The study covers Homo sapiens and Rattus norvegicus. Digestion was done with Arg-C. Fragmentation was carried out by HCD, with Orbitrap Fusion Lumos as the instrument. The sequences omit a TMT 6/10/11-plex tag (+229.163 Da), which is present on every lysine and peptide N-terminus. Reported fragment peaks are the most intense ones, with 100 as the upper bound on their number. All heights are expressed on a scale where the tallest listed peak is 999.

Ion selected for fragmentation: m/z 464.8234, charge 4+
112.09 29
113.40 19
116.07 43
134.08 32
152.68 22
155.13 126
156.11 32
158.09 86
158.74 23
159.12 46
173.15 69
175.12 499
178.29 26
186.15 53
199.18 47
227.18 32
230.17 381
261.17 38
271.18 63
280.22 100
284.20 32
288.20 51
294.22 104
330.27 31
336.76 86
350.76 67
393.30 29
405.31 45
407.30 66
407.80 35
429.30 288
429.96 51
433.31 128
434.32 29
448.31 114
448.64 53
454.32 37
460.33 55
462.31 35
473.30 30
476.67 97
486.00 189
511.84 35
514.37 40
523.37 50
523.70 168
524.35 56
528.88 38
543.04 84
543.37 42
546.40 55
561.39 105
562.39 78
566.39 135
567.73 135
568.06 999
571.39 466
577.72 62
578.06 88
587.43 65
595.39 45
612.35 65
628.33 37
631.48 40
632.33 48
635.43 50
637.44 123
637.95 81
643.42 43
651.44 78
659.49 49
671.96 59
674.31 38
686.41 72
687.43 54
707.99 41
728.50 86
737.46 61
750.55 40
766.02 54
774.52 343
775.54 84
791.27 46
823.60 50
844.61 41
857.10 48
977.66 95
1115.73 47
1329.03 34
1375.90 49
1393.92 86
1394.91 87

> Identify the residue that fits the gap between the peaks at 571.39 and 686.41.
The gap comes to 115.02. The residue that fits is aspartate (D), residue mass 115.03.

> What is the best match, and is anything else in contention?
#1 KLIKDGLIIR (prob. 99%)

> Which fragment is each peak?
175.12 (y1), 288.20 (y2), 514.37 (y4), 571.39 (y5), 686.41 (y6), 635.43 (y9++), 587.43 (b1), 294.22 (b1++), 350.76 (b2++), 407.30 (b3++), 429.30 (b5+++), 671.96 (b6++), 448.31 (b6+++), 728.50 (b7++), 486.00 (b7+++), 523.70 (b8+++), 561.39 (b9+++), 158.09 (y1-NH3), 271.18 (y2-NH3), 112.09 (R-NH3 immonium), 230.17 (tag ion)

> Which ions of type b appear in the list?
b1, b2, b3, b5, b6, b7, b8 and b9.

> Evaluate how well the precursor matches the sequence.
By calculation the m/z is 464.8221, which means an error of +2.9 ppm.

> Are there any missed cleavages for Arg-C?
Missed cleavages: none.